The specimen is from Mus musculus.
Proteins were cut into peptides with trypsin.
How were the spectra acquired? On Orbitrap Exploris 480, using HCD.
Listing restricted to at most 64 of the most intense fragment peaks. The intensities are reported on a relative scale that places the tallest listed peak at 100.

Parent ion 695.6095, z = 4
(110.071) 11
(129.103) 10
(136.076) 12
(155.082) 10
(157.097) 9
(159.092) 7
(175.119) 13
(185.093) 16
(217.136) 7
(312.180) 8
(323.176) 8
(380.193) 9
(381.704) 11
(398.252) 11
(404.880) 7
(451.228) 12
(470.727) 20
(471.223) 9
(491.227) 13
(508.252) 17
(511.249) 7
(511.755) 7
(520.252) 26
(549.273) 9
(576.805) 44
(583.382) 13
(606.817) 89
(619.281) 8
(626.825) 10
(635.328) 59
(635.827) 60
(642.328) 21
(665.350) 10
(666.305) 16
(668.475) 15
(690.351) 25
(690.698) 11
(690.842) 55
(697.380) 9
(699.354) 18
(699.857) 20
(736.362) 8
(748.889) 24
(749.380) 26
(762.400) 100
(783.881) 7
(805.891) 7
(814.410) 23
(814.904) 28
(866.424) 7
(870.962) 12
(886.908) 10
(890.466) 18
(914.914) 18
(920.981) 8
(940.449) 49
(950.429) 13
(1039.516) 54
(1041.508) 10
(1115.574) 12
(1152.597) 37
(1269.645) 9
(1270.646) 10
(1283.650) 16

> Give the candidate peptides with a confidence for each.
{"GALRPGN[Deamidated]GSEVLMVQGPPQQPPQQHR": 0.90}

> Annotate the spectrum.
110.07 Imm-H, 155.08 int PG, 175.12 y1, 312.18 y2, 380.19 int QGPP, 381.70 y6(2+), 398.25 b4, 404.88 y10(3+), 451.23 int PPQQ, 470.73 b10(2+), 511.25 b11-H2O(2+), 511.76 b11-NH3(2+), 576.81 b12(2+), 606.82 y10(2+), 635.33 y11(2+), 635.83 y11(2+) M+1, 642.33 b13(2+), 665.35 y5, 690.84 y12-NH3(2+), 699.35 y12(2+), 699.86 y12(2+) M+1, 748.89 y13(2+), 762.40 y6, 805.89 y14-NH3(2+), 814.41 y14(2+), 814.90 y14(2+) M+1, 870.96 y15(2+), 890.47 y7, 940.45 b10, 1039.52 b11, 1115.57 y9, 1152.60 b12, 1269.65 y11, 1270.65 y11 M+1, 1283.65 b13